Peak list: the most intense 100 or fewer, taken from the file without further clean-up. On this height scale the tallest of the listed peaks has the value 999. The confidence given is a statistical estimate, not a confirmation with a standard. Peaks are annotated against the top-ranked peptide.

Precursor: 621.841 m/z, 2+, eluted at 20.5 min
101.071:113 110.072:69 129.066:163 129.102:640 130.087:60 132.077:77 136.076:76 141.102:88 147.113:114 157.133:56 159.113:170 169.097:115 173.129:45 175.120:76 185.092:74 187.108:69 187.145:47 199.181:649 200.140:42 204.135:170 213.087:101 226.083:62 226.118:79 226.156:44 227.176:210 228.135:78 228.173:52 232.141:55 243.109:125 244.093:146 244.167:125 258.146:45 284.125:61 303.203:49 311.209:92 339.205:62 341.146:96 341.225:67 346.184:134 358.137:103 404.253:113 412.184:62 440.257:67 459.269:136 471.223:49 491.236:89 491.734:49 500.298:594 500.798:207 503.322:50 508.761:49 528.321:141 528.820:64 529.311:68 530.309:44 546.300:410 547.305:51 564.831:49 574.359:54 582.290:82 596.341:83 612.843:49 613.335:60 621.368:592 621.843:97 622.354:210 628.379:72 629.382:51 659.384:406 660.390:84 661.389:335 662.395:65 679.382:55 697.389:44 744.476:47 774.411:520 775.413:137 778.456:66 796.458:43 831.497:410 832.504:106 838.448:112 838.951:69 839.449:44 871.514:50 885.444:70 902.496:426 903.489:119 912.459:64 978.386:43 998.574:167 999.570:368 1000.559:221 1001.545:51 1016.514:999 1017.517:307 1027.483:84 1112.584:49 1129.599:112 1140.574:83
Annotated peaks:
175.120  y1 +R
232.141  y2 +G
346.184  y3 +N
459.269  y4 +I
546.300  y5 +S
659.384  y6 +L
774.411  y7 +D
1016.514  y9 +NQ
508.761  y9(2+)
1129.599  y10 +I
227.176  b2 +II
697.389  b6
885.444  y8-NH3
679.382  b6-H2O
199.181  a2
612.843  p-H2O(2+)
613.335  p-NH3(2+)
621.843  p(2+)
358.137  internal NQD
471.223  internal INQD
101.071  immonium Q
547.305  y5 isotope
660.390  y6 isotope
775.413  y7 isotope
1017.517  y9 isotope
Matches:
* IINQDLSINGR	probable
Molecular formula: C52H91N17O18; Theoretical neutral mass: 1241.6728 Da; Cleavages seen: 9 of 10; Source protein: Microsomal signal peptidase 21 KD subunit (MMP0387, Q6M084); Location: 79-89; Precursor neutral mass: 1241.667 Da; Residues the ladder does not order: N3-Q4

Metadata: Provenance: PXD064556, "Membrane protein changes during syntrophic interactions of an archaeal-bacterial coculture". Species in the dataset: Nitratidesulfovibrio vulgaris str. Hildenborough and Methanococcus maripaludis S2. Peptides were generated by digestion with trypsin. Instrument used: Orbitrap Exploris 480. Fragmentation used: HCD.